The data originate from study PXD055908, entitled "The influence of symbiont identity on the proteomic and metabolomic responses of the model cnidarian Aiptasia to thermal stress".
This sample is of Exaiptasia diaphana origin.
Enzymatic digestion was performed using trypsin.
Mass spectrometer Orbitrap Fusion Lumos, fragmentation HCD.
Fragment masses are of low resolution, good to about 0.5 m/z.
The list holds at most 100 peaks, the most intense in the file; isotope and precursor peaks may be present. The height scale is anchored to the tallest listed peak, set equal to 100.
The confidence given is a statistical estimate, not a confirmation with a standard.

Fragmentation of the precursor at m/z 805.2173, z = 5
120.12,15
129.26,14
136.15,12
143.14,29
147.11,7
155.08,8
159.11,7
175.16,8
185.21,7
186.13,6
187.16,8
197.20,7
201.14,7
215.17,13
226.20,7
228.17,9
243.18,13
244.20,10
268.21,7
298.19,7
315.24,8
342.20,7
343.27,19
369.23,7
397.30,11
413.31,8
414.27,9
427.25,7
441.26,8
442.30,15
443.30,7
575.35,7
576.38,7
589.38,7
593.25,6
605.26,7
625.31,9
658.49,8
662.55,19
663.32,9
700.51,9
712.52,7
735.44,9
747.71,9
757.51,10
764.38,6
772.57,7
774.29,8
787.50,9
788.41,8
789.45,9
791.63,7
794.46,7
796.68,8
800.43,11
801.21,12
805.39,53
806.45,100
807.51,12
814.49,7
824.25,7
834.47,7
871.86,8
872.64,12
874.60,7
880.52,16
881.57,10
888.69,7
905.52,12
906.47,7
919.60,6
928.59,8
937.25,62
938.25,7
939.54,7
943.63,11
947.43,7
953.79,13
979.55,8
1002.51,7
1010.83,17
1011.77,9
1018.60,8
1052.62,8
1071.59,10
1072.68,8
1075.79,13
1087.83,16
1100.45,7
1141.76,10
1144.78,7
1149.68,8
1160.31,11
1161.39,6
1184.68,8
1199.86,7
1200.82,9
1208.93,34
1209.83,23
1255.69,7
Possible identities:
1. [Carbamidomethyl]-LGDVFPVNHTADVAIPGLENYDDLSKLQATLRGPNSK | 0.70
2. something else | 0.30
Observed mass: 4021.050 Da
Marked peaks: immonium F = 120.12; immonium Y = 136.15; a1 = 143.14; y1 = 147.11; b2 = 228.17; a3 = 315.24; b3 = 343.27; b4 = 442.30; b5 = 589.38; y6 = 658.49; b12++ = 662.55; b14++ = 747.71; y8 = 872.64; b18++ = 937.25; y9 = 943.63; y18++ = 1010.83; b9-H2O = 1018.60; y10 = 1071.59; y10 13C = 1072.68; y21++ = 1160.31; y11 = 1184.68; y22++ = 1208.93; b23++ = 1255.69